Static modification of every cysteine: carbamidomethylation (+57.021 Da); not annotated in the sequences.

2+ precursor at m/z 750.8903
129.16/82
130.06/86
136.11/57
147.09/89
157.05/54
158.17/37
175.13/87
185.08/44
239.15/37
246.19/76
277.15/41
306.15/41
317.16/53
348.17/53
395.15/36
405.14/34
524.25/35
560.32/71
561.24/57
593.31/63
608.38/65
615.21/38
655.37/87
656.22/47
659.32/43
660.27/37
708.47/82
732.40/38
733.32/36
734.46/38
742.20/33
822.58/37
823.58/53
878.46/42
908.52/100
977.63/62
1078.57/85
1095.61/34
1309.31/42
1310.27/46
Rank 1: SPTHTVEGVFEAVK [0.99]
Modifications: none
Molecular formula: C67H105N17O22
Monoisotopic mass: 1499.7620 Da
Bonds covered: 9 of 13
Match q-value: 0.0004
Neutral mass: 1499.766 Da
Order not shown by the fragments: S1-P2, E7-V9, F10-E11
What each peak is:
129.16/82 y1-H2O
130.06/86 ?
136.11/57 ?
147.09/89 y1
157.05/54 a2
158.17/37 ?
175.13/87 ?
185.08/44 b2
239.15/37 ?
246.19/76 y2
277.15/41 ?
306.15/41 ?
317.16/53 y3
348.17/53 ?
395.15/36 a4
405.14/34 b4-H2O or b8++
524.25/35 b5
560.32/71 ?
561.24/57 ?
593.31/63 y5
608.38/65 y11++
615.21/38 ?
655.37/87 ?
656.22/47 ?
659.32/43 y12++
660.27/37 ?
708.47/82 ?
732.40/38 ?
733.32/36 ?
734.46/38 ?
742.20/33 precursor-H2O++
822.58/37 ?
823.58/53 ?
878.46/42 y8
908.52/100 b9
977.63/62 y9
1078.57/85 y10
1095.61/34 ?
1309.31/42 ?
1310.27/46 ?

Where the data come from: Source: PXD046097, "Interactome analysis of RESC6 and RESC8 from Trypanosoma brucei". The biological source of the sample is Trypanosoma brucei. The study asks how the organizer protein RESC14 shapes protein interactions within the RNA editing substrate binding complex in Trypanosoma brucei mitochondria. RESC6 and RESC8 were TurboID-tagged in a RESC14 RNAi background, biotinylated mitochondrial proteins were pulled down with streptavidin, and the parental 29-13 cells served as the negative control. Experimental condition: strain: procyclic form 29-13; material: mitochondrial extract; extract: streptavidin pulldown of biotinylated proteins; genotype: RESC8-TurboID, RESC14 RNAi. The sample was digested using trypsin. The fragmentation method was HCD, and the measurements were made on Orbitrap Fusion Lumos. Fragments were measured at unit resolution, so match them within 0.5 m/z.